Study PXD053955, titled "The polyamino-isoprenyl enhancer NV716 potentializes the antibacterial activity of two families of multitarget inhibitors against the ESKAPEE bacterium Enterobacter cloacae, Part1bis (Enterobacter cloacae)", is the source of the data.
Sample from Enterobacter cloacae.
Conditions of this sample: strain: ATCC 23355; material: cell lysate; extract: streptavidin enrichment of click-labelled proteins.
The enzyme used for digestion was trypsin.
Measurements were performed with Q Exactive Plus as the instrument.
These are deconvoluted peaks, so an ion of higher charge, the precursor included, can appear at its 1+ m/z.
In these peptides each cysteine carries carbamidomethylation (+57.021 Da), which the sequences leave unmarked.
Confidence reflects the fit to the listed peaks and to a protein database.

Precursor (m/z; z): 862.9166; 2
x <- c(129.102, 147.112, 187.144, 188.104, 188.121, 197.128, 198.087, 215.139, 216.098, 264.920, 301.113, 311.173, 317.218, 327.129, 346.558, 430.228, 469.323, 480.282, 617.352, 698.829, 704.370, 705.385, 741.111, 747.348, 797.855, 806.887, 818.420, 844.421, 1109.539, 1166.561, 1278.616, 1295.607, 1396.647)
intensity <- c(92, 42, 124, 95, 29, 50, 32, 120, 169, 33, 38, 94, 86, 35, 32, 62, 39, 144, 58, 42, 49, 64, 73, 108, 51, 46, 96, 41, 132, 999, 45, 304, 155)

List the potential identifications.
ITNTEGGSFNSHYGIK - 0.99

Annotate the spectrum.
[(129.102, "y1-H2O"), (147.112, "y1"), (187.144, "a2"), (188.104, "int. TN-CO"), (197.128, "b2-H2O"), (198.087, "int. TN-H2O"), (215.139, "b2"), (216.098, "int. TN"), (311.173, "b3-H2O"), (317.218, "y3"), (430.228, "b4"), (480.282, "y4"), (617.352, "y5"), (698.829, "y13++"), (704.370, "y6"), (747.348, "y14-NH3++"), (797.855, "y15-NH3++"), (818.420, "y7"), (1109.539, "y10"), (1166.561, "y11"), (1295.607, "y12"), (1396.647, "y13")]